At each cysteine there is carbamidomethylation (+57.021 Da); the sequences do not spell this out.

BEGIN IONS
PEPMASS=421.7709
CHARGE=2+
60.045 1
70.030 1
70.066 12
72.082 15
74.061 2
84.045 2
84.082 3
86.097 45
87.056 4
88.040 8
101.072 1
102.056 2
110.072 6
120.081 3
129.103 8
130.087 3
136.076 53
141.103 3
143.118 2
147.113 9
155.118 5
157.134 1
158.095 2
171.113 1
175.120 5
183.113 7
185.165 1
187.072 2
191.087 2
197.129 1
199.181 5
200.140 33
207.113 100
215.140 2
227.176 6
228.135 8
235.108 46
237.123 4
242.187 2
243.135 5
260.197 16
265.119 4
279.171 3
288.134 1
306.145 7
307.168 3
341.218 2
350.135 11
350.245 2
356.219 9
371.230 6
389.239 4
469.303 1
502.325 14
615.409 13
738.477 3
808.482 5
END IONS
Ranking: {"NLILELK": 0.50, "NLLLEIK": 0.50}
Observed mass: 841.527 Da
Identified fragments (best match): 147.11 -> y_1 | 260.20 -> y_2 | 389.24 -> y_3 | 502.33 -> y_4 | 615.41 -> y_5 | 228.14 -> b_2 | 341.22 -> b_3 | 129.10 -> y_1-18 | 130.09 -> y_1-17 | 242.19 -> y_2-18 | 371.23 -> y_3-18 | 87.06 -> a_1 | 200.14 -> a_2 | 356.22 -> int. ILE | 469.30 -> int. LILE | 84.05 -> immonium E-18 | 84.08 -> immonium K-17 | 86.10 -> immonium L/I | 102.06 -> immonium E

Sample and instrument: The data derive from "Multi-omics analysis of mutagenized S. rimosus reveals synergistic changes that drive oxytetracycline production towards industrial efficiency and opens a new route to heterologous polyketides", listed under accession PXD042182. Origin (species): Streptomyces rimosus subsp. rimosus. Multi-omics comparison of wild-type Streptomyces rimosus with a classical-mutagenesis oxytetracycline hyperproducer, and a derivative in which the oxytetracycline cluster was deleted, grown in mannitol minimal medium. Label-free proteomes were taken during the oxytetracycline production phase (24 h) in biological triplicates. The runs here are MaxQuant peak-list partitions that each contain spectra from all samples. Recorded for this sample: material: cells. Protease used: trypsin. Instrument | Q Exactive HF. Processing: isotope clusters collapsed and converted to charge 1; other peaks left as measured.